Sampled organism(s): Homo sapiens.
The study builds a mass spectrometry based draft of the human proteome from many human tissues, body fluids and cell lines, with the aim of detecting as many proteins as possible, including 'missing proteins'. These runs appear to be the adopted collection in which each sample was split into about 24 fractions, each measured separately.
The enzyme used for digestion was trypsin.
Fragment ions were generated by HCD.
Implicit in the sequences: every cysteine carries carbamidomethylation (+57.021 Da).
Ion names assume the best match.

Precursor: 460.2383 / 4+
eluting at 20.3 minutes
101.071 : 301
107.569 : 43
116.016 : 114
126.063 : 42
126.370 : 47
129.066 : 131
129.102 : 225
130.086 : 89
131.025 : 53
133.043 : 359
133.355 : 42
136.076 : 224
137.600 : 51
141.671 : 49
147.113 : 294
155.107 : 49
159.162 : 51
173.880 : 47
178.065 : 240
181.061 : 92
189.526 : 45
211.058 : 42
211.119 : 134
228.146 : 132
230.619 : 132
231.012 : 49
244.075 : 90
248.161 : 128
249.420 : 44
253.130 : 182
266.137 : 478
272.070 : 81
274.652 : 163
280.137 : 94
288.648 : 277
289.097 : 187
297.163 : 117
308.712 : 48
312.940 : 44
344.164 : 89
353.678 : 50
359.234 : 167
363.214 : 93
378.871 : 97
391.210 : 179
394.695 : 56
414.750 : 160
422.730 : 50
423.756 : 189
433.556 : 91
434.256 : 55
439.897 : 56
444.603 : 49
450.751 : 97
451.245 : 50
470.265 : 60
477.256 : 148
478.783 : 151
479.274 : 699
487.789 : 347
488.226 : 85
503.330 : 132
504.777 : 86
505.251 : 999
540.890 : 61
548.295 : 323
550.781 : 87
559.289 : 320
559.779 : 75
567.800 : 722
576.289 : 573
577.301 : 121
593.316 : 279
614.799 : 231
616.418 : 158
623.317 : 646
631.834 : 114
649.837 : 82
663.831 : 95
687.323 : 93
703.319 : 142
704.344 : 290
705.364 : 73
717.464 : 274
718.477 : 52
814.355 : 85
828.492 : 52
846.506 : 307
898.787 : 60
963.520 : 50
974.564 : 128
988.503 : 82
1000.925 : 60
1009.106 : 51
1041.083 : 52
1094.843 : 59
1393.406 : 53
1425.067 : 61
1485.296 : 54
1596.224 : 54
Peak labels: 101.071 imm(Q), 129.102 y(1)-H2O, 130.086 y(1)-NH3, 133.043 imm(C(cam)), 136.076 imm(Y), 147.113 y(1), 211.119 b(2)-NH3, 228.146 b(2), 248.161 y(2), 253.130 b(4)^2, 280.137 b(5)-NH3^2, 288.648 b(5)^2, 289.097 int QC, 308.712 y(5)^2, 344.164 b(6)-NH3^2, 359.234 y(6)^2, 363.214 a(3), 378.871 y(9)^3, 391.210 b(3), 414.750 y(7)-H2O^2, 423.756 y(7)^2, 477.256 a(4), 478.783 y(8)-H2O^2, 479.274 y(8)-NH3^2, 487.789 y(8)^2, 488.226 b(4)-NH3, 503.330 y(4), 505.251 b(4), 548.295 a(5), 559.289 y(9)-NH3^2, 567.800 y(9)^2, 576.289 b(5), 616.418 y(5), 623.317 y(10)-NH3^2, 631.834 y(10)^2, 687.323 b(6)-NH3, 704.344 b(6), 717.464 y(6), 828.492 y(7)-H2O, 846.506 y(7), 974.564 y(8)
Match: ARYNAQCQETIRVTK - 0.99
Chemical formula: C76H128N26O25S | Monoisotopic mass: 1836.9265 Da | Protein: Midkine (MDK, P21741) | Protein positions: 110-124 | Organism: Homo sapiens | Neutral mass: 1836.924 Da | Residues whose order the peaks leave open: A1-R2, R12-V13